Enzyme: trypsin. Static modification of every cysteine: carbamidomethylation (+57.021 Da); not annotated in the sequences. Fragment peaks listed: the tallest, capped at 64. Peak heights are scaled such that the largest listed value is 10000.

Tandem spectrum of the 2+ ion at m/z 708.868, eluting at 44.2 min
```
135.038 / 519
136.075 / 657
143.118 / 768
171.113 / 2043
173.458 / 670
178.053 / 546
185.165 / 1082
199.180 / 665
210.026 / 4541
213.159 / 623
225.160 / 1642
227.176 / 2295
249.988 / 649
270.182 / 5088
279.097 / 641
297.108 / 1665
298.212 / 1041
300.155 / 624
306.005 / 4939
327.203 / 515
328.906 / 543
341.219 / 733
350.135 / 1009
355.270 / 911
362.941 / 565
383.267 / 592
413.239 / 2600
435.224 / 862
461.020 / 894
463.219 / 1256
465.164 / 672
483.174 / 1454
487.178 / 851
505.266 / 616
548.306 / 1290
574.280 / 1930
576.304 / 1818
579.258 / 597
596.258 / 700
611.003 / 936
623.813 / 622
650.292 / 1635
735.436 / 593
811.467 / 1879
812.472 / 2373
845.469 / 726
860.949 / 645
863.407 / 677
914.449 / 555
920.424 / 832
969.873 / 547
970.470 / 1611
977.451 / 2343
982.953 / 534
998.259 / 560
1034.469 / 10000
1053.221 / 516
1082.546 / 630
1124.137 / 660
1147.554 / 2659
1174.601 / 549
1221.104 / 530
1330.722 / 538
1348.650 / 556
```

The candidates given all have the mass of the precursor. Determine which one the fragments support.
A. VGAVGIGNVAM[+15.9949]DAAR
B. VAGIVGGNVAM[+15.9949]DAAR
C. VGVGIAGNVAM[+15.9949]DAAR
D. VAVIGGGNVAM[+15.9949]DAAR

(D)

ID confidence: confident
Marked peaks:
- 143.118: a2
- 171.113: b2
- 270.182: b3
- 327.203: internal VIGG
- 341.219: internal AVIG
- 355.270: a4
- 383.267: b4
- 574.280: y12^2+
- 579.258: y5
- 623.813: y13^2+
- 650.292: y6
- 863.407: y8
- 920.424: y9
- 970.470: y11-64
- 977.451: y10
- 1034.469: y11
- 1147.554: y12